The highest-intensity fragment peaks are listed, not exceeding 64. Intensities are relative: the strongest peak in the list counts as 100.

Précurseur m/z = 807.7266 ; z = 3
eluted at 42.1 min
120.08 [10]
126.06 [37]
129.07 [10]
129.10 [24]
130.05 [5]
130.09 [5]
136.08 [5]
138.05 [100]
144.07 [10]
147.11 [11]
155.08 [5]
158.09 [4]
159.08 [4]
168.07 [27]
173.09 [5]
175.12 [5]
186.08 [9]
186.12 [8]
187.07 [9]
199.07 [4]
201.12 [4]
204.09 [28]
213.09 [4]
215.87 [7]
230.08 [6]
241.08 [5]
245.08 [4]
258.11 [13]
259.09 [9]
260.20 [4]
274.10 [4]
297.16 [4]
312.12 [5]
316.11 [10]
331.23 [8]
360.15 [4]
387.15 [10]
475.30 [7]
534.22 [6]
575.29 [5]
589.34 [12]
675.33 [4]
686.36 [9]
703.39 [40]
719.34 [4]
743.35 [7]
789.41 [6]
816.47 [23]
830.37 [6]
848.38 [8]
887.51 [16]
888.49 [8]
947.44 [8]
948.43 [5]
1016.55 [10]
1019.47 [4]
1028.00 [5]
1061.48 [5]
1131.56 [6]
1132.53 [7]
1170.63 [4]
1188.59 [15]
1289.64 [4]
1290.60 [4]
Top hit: AGEEFGKEVNATGDEAINNARTK
Chance of being right: 0.99
Modifications: none
Molecular formula: C100H161N31O39
Calculated monoisotopic mass: 2420.1568 Da
Intensity explained: 43%
Bond coverage: 18 of 22
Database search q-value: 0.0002
Residues the ladder does not order: A1-G2, G6-K7, A20-T22
Peak annotations:
* 147.11 = y1
* 475.30 = y4
* 589.34 = y5
* 703.39 = y6
* 816.47 = y7
* 887.51 = y8
* 1016.55 = y9
* 1188.59 = y11
* 1289.64 = y12
* 129.07 = b2
* 258.11 = b3
* 387.15 = b4
* 534.22 = b5
* 719.34 = b7
* 848.38 = b8
* 947.44 = b9
* 1061.48 = b10
* 1132.53 = b11
* 1290.60 = b13
* 129.10 = y1-H2O
* 130.09 = y1-NH3
* 686.36 = y6-NH3
* 830.37 = b8-H2O
* 274.10 = int TGD
* 316.11 = int GEE
* 120.08 = imm(F)

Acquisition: Experimental condition: material: conidial surface peptides (trypsin shaving); medium: potato dextrose agar. Digestion was done with trypsin. Spectra were acquired on Q Exactive HF.